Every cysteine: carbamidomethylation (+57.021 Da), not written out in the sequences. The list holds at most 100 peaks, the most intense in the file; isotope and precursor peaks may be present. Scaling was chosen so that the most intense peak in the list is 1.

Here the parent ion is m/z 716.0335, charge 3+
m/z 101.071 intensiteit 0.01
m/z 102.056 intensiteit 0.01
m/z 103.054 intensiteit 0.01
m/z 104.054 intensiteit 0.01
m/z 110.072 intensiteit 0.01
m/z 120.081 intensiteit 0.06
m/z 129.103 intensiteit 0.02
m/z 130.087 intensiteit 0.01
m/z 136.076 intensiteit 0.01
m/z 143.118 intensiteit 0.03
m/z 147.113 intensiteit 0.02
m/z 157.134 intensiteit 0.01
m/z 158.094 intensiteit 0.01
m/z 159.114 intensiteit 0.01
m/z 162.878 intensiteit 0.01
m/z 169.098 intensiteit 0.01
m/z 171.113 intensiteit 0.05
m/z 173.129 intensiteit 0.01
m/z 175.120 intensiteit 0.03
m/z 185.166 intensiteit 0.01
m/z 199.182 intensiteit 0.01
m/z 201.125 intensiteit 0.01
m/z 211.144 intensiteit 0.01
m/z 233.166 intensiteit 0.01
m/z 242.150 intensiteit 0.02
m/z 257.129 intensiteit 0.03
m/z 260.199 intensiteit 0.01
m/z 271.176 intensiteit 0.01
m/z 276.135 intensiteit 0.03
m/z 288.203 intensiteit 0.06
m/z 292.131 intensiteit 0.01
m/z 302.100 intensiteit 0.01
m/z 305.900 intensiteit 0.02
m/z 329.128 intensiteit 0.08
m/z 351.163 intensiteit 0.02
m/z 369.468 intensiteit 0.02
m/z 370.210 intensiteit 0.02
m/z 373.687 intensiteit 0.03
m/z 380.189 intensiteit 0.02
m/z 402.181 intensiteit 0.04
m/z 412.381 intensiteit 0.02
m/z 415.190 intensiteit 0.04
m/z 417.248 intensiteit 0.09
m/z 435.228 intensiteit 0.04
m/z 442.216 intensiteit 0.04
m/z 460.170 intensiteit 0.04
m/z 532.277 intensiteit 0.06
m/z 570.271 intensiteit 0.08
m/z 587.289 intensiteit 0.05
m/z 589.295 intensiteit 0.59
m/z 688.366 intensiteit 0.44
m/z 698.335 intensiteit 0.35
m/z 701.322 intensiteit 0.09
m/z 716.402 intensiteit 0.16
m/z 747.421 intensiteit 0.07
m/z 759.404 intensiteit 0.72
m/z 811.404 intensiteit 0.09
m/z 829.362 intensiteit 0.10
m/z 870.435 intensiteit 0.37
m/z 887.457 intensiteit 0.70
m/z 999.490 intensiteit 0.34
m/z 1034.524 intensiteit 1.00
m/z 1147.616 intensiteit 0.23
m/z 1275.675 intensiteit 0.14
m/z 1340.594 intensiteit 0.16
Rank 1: AVMPACIQQLFQAVGDELR - 99%
Mass error: +3.5 ppm
Share of listed intensity explained: 84%
Backbone bonds with an ion: 12 of 18
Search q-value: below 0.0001
From protein: Signal peptidase complex catalytic subunit SEC11 (BN1205_080120, B9Q1Z7)
Position in protein: 36-54
Species: Toxoplasma gondii
What each peak is:
m/z 175.120: y1
m/z 288.203: y2
m/z 417.248: y3
m/z 532.277: y4
m/z 589.295: y5
m/z 688.366: y6
m/z 759.404: y7
m/z 887.457: y8
m/z 1034.524: y9
m/z 1147.616: y10
m/z 1275.675: y11
m/z 171.113: b2
m/z 999.490: b9
m/z 158.094: y1-NH3
m/z 271.176: y2-NH3
m/z 870.435: y8-NH3
m/z 435.228: y8-H2O++
m/z 143.118: a2
m/z 169.098: PA internal
m/z 242.150: IQ internal
m/z 276.135: FQ internal
m/z 302.100: GDE internal
m/z 329.128: PAC internal
m/z 370.210: IQQ internal
m/z 402.181: CIQ internal
m/z 442.216: PACI internal
m/z 460.170: MPAC internal
m/z 570.271: PACIQ internal
m/z 698.335: PACIQQ internal
m/z 101.071: Q immonium
m/z 102.056: E immonium
m/z 104.054: M immonium
m/z 120.081: F immonium

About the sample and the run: Species listed for the study: Homo sapiens and Toxoplasma gondii RH. The sample: strain: RH AP2XII-1 mAID / AP2XI-2 mAID; material: infected human foreskin fibroblast cells; genotype: AP2XII-1 and AP2XI-2 conditional double knockdown (auxin-inducible degron); treatment: indole-3-acetic acid (AP2 depletion); time: 48 h; medium: DMEM with 10% fetal bovine serum. Enzyme used for proteolysis: trypsin. Spectra were acquired on Q Exactive HF.